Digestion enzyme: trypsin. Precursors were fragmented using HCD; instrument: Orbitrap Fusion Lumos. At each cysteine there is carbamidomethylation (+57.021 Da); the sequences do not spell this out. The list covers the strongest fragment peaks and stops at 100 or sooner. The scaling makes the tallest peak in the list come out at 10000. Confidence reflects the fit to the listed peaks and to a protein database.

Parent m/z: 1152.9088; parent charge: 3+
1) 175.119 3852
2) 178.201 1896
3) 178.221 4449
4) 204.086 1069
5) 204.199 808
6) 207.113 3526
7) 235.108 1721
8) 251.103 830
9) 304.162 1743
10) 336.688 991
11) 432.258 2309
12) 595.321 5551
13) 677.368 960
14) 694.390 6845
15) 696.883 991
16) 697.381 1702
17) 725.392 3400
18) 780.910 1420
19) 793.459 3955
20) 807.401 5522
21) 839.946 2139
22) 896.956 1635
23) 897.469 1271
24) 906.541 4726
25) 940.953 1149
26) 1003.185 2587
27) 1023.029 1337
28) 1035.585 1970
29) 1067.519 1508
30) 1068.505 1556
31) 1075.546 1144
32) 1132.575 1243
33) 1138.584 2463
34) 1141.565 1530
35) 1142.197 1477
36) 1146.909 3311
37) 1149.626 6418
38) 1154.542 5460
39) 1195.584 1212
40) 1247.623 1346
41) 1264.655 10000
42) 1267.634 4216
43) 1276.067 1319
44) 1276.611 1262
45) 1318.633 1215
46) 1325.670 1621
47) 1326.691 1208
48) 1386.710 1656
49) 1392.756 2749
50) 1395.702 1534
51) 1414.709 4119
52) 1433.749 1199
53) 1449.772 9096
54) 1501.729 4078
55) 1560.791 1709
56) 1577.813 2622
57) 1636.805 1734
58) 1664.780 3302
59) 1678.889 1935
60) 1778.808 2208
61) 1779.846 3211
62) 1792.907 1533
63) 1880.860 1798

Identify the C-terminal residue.
Arginine, written R.

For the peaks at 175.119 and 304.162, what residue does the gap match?
The gap is 129.043, which matches glutamate (E), residue mass 129.043.

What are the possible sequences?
{"AYTDLSRPYSLFSYNTQGKDNELVVYKER": 0.99}

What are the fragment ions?
* 175.119 = y1
* 207.113 = a2
* 235.108 = b2
* 251.103 = int YS
* 304.162 = y2
* 432.258 = y3
* 595.321 = y4
* 677.368 = y5-NH3
* 694.390 = y5
* 696.883 = y11²⁺
* 725.392 = y12²⁺
* 780.910 = y13-NH3²⁺
* 793.459 = y6
* 807.401 = b7
* 839.946 = y14²⁺
* 896.956 = y15²⁺
* 906.541 = y7
* 1035.585 = y8
* 1067.519 = b9
* 1146.909 = precursor-H2O³⁺
* 1149.626 = y9
* 1154.542 = b10
* 1195.584 = y20²⁺
* 1247.623 = y10-NH3
* 1264.655 = y10
* 1267.634 = b11
* 1325.670 = y22²⁺
* 1386.710 = a12
* 1392.756 = y11
* 1414.709 = b12
* 1449.772 = y12
* 1501.729 = b13
* 1560.791 = y13-NH3
* 1577.813 = y13
* 1636.805 = a14
* 1664.780 = b14
* 1678.889 = y14
* 1792.907 = y15

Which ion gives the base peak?
m/z 1264.655 is due to y10, that is, the last 10 residues (DNELVVYKER), charge 1+.

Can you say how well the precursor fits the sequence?
With a calculated m/z of 1152.9072, the error comes to +1.4 ppm.